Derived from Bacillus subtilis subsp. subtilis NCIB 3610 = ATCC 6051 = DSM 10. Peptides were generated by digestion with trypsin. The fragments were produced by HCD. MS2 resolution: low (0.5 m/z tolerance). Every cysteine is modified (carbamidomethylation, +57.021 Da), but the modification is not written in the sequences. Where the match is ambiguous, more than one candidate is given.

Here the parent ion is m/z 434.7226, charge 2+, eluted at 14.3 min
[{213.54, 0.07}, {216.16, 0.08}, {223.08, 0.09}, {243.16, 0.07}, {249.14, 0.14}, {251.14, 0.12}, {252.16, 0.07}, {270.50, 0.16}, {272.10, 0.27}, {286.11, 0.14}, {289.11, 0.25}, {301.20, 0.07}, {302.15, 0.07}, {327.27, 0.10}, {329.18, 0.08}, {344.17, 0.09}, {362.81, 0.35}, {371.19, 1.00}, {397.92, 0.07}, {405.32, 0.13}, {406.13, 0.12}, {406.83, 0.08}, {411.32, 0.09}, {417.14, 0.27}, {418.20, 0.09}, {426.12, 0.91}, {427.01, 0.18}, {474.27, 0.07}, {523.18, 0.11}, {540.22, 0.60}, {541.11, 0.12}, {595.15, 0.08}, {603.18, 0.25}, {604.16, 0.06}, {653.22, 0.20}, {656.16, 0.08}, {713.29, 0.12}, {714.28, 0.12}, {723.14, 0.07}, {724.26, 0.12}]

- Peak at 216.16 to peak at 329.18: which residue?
  A gap of 113.02 fits leucine or isoleucine (L/I), residue mass 113.08.

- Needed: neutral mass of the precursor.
  867.431 Da, found by subtracting 1.00728 from the m/z and multiplying the difference by 2.

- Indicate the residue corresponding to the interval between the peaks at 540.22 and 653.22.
  The observed gap, 113.00, agrees with the residue mass of leucine or isoleucine (L/I), 113.08.

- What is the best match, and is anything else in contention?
    GSAINHGGR 0.99

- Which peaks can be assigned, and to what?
  289.11 y3
426.12 y4
213.54 y4^2
540.22 y5
270.50 y5^2
653.22 y6
327.27 y6^2
724.26 y7
362.81 y7^2
216.16 b3
329.18 b4
272.10 y3-NH3
523.18 y5-NH3
301.20 a4
427.01 y4 13C
541.11 y5 13C